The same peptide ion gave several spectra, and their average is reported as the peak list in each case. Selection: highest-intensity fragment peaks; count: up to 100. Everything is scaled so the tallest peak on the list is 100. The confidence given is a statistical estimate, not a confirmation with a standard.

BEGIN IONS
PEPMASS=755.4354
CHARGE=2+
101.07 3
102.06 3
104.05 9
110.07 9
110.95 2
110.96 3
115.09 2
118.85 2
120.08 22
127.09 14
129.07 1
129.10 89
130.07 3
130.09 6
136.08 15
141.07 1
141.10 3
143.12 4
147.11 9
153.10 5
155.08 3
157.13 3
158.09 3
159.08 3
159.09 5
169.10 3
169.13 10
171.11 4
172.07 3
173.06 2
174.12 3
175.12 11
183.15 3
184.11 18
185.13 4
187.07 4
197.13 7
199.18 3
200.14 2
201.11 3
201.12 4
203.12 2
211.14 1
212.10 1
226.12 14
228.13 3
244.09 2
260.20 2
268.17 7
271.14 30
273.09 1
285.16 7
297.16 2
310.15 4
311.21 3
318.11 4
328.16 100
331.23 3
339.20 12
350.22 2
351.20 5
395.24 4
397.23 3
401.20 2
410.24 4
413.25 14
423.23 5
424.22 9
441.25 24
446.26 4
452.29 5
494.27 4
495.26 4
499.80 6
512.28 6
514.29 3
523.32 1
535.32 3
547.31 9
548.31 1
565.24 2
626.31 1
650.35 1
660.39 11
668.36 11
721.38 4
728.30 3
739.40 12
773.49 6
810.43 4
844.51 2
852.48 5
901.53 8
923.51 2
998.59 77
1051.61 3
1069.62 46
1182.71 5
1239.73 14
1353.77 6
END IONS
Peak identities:
| m/z | ion |
|---|---|
| 147.11 | y1 |
| 260.20 | y2 |
| 331.23 | y3 |
| 446.26 | y4 |
| 547.31 | y5 |
| 660.39 | y6 |
| 844.51 | y8 |
| 901.53 | y9 |
| 998.59 | y10 |
| 499.80 | y10++ |
| 1069.62 | y11 |
| 535.32 | y11++ |
| 1182.71 | y12 |
| 1239.73 | y13 |
| 1353.77 | y14 |
| 271.14 | b2 |
| 328.16 | b3 |
| 441.25 | b4 |
| 512.28 | b5 |
| 130.09 | y1-NH3 |
| 1051.61 | y11-H2O |
| 310.15 | b3-H2O |
| 423.23 | b4-H2O |
| 424.22 | b4-NH3 |
| 494.27 | b5-H2O |
| 495.26 | b5-NH3 |
| 129.10 | a1 |
| 413.25 | a4 |
| 101.07 | int. GA-CO |
| 127.09 | int. PG-CO |
| 129.07 | int. GA |
| 141.10 | int. AP-CO |
| 143.12 | int. GI-CO |
| 155.08 | int. PG |
| 157.13 | int. IA-CO |
| 159.08 | int. DA-CO |
| 169.10 | int. AP |
| 171.11 | int. GI |
| 172.07 | int. NG |
| 185.13 | int. IA |
| 187.07 | int. DA |
| 226.12 | int. APG |
| 285.16 | int. NGI |
| 297.16 | int. APGA |
| 339.20 | int. GIAP |
| 401.20 | int. LTDA |
| 452.29 | int. PGAIL |
| 548.31 | y5 isotope |
Call: [Carbamidomethyl]-VNGIAPGAILTDALK
Conf.: very high
PTMs: carbamidomethylation on the N-terminus
Formula: C67H116N18O21
Calculated monoisotopic mass: 1508.8562 Da
Cleavages seen: 13 of 14
Source protein: 7alpha-hydroxysteroid dehydrogenase (hdhA, P0AET8)

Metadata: The sample is from Escherichia coli. How were the ions fragmented? By HCD.